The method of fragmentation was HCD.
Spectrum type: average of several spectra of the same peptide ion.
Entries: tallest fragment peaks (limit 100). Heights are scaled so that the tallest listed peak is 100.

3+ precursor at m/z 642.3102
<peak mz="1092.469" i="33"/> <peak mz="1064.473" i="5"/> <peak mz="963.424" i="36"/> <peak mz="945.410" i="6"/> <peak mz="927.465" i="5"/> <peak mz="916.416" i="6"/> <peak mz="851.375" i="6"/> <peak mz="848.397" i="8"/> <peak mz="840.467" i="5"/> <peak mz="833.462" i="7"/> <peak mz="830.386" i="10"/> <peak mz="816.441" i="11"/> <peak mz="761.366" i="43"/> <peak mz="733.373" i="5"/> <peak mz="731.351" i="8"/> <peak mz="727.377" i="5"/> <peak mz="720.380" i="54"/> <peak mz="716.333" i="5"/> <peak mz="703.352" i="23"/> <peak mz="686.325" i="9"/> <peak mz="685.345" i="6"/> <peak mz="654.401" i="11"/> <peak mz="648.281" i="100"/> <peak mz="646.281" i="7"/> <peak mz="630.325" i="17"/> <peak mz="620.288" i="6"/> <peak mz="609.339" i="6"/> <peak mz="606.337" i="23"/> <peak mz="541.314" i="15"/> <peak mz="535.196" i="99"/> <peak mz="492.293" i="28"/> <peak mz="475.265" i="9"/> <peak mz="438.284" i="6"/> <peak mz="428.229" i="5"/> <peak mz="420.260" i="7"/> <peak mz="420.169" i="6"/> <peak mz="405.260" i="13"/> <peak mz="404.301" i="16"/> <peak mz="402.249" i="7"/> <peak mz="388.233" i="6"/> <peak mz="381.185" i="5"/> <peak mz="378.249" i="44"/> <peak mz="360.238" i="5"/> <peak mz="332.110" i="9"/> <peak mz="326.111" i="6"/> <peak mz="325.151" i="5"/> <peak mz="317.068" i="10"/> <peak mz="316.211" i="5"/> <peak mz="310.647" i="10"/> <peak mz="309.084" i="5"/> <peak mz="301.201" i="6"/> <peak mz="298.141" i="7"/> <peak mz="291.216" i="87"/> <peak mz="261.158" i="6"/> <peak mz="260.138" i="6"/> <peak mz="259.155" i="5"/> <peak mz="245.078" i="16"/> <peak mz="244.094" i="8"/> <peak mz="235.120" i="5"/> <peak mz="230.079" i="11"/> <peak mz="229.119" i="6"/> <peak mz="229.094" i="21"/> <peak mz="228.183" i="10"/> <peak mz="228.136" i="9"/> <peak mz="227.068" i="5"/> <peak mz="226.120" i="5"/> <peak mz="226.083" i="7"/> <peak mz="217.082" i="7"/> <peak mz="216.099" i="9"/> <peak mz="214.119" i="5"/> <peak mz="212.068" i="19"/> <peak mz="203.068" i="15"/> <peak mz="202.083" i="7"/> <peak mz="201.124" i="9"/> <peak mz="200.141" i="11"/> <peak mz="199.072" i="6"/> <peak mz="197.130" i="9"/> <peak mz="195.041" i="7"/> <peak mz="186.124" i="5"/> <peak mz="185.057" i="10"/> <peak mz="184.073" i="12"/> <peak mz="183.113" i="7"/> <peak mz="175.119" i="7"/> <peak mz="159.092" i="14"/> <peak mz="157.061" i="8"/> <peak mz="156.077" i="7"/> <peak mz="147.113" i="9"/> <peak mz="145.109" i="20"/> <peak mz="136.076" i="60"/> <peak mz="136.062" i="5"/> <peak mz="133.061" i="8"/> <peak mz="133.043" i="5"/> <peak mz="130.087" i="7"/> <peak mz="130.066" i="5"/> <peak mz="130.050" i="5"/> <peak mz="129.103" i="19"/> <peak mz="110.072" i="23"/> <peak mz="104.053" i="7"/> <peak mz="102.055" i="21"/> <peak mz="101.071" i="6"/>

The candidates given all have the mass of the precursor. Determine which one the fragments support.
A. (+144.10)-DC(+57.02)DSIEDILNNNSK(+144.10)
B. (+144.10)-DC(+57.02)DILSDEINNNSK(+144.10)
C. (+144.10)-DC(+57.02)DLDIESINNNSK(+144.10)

Choose B, (+144.10)-DC(+57.02)DILSDEINNNSK(+144.10).

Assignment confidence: very high
What each peak is: 102.055: imm(E), 133.043: imm(C(cam)), 145.109: cleaved tag, 183.113: int(LS-H2O), 184.073: int(NS-H2O), 185.057: int(SD-H2O), 200.141: int(IN-CO), 201.124: int(LS), 202.083: int(NS), 203.068: int(SD), 217.082: int(DE-CO), 227.068: int(DE-H2O), 228.136: int(IN), 229.094: int(NN), 229.119: int(DI), 245.078: int(DE), 260.138: b1, 291.216: y1, 332.110: int(SDE), 360.238: y2-H2O, 378.249: y2, 420.169: b2, 475.265: y3-NH3, 492.293: y3, 535.196: b3, 606.337: y4, 620.288: a4, 630.325: y10-H2O++, 648.281: b4, 703.352: y5-NH3, 720.380: y5, 733.373: a5, 761.366: b5, 816.441: y6-NH3, 830.386: b6-H2O, 833.462: y6, 848.397: b6, 945.410: b7-H2O, 963.424: b7, 1064.473: a8, 1092.469: b8